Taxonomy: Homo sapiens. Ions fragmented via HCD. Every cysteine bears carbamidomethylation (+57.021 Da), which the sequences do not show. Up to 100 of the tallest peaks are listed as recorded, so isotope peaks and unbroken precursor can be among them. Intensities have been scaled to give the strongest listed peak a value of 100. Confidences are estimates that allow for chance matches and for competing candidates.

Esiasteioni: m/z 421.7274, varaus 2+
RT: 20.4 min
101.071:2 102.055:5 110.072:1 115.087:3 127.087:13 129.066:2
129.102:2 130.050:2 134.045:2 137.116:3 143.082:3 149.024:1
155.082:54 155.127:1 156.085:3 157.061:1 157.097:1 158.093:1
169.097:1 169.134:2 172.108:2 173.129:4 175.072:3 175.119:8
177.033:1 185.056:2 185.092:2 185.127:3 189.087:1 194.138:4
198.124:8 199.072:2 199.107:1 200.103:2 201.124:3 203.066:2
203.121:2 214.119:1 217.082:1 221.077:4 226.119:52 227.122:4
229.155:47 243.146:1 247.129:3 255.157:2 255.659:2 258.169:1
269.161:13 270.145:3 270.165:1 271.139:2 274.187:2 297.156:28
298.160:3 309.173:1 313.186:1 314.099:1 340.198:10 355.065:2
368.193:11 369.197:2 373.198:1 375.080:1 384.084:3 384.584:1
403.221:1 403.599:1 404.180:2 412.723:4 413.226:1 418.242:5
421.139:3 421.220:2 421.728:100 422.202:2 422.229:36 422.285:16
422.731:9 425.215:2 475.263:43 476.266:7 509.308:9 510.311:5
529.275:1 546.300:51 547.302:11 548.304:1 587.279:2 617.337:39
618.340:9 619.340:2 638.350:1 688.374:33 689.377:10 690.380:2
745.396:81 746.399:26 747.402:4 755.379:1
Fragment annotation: internal-GA-CO 101.07; internal-AA-CO 115.09; a_2+ 127.09; internal-GA 129.07; internal-AA 143.08; b_2+ 155.08; b_2+ iso1 156.09; y_1-NH3+ 158.09; y_1+ 175.12; a_3+ 198.12; internal-GAA 200.10; internal-AAA 214.12; b_3+ 226.12; b_3+ iso1 227.12; a_4+ 269.16; a_4+ iso1 270.17; internal-GAAA 271.14; y_2+ 274.19; b_4+ 297.16; b_4+ iso1 298.16; y_7++ 309.17; a_5+ 340.20; b_5+ 368.19; b_5+ iso1 369.20; y_9++ 373.20; p-H2O++ 412.72; p-H2O++ iso1 413.23; y_4+ 418.24; p++ 421.73; p++ iso1 422.23; p++ iso2 422.73; b_6+ 425.22; y_5+ 475.26; y_5+ iso1 476.27; y_6-NH3+ 529.28; y_6+ 546.30; y_6+ iso1 547.30; y_6+ iso2 548.30; y_7+ 617.34; y_7+ iso1 618.34; y_7+ iso2 619.34; y_8+ 688.37; y_8+ iso1 689.38; y_8+ iso2 690.38; y_9+ 745.40; y_9+ iso1 746.40; y_9+ iso2 747.40
Best match: PGAAAGGSVR [99%]
Mods: none
Elemental formula: C34H59N13O12
Precursor mass error: -0.4 ppm
From protein: Nonsense-mediated mRNA decay factor SMG8 (SMG8, Q8ND04)
Protein positions: 108-117
Neutral mass: 841.440 Da